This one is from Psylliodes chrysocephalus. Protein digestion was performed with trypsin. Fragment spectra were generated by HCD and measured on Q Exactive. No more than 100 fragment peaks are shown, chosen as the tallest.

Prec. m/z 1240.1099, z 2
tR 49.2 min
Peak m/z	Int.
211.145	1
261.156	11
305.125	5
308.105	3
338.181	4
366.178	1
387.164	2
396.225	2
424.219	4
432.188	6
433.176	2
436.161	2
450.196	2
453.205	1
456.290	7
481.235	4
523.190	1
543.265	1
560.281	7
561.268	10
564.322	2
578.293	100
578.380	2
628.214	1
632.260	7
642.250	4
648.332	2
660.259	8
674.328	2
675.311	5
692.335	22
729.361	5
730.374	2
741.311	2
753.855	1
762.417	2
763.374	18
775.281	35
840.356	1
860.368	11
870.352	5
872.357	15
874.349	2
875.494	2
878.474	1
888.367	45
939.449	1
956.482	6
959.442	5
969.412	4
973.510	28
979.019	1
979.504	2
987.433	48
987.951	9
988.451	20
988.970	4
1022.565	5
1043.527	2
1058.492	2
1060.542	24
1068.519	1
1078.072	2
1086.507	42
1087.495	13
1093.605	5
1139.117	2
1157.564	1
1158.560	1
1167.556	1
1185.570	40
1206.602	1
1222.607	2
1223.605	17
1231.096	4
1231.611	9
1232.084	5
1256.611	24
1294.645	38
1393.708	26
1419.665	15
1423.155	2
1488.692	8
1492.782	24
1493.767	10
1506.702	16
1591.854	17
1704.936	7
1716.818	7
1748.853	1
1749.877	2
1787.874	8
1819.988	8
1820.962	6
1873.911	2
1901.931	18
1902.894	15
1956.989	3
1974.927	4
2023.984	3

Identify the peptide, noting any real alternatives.
FC[+57.0215]QSHDIVVVAYSPIANPGYNK (firm)

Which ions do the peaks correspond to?
211.145 -> int PI, 261.156 -> y(2), 308.105 -> b(2), 366.178 -> int HDI, 396.225 -> int PIAN, 424.219 -> y(3), 432.188 -> int NPGY, 436.161 -> b(3), 481.235 -> y(4), 523.190 -> b(4), 561.268 -> y(5)-NH3, 578.293 -> y(5), 632.260 -> a(5), 642.250 -> b(5)-H2O, 660.259 -> b(5), 675.311 -> y(6)-NH3, 692.335 -> y(6), 753.855 -> b(13) 2+, 763.374 -> y(7), 775.281 -> b(6), 860.368 -> a(7), 870.352 -> b(7)-H2O, 888.367 -> b(7), 956.482 -> y(9)-NH3, 959.442 -> a(8), 969.412 -> b(8)-H2O, 973.510 -> y(9), 979.019 -> y(18) 2+, 987.433 -> b(8), 1043.527 -> y(10)-NH3, 1060.542 -> y(10), 1086.507 -> b(9), 1157.564 -> y(21)-H2O 2+, 1167.556 -> b(10)-H2O, 1185.570 -> b(10), 1223.605 -> y(11), 1231.096 -> p-H2O 2+, 1256.611 -> b(11), 1294.645 -> y(12), 1393.708 -> y(13), 1419.665 -> b(12), 1488.692 -> b(13)-H2O, 1492.782 -> y(14), 1506.702 -> b(13), 1591.854 -> y(15), 1704.936 -> y(16), 1787.874 -> b(16), 1901.931 -> b(17)

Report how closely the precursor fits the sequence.
The expected m/z is 1240.1074, making the error +2.0 ppm.

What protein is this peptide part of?
NADP-dependent oxidoreductase domain-containing protein (PSYICH_LOCUS2771, A0A9P0CIH6), residues 95 to 116.

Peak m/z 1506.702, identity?
m/z 1506.702 is assigned as b(13), that is, the first 13 residues (FCQSHDIVVVAYS), charge 1+.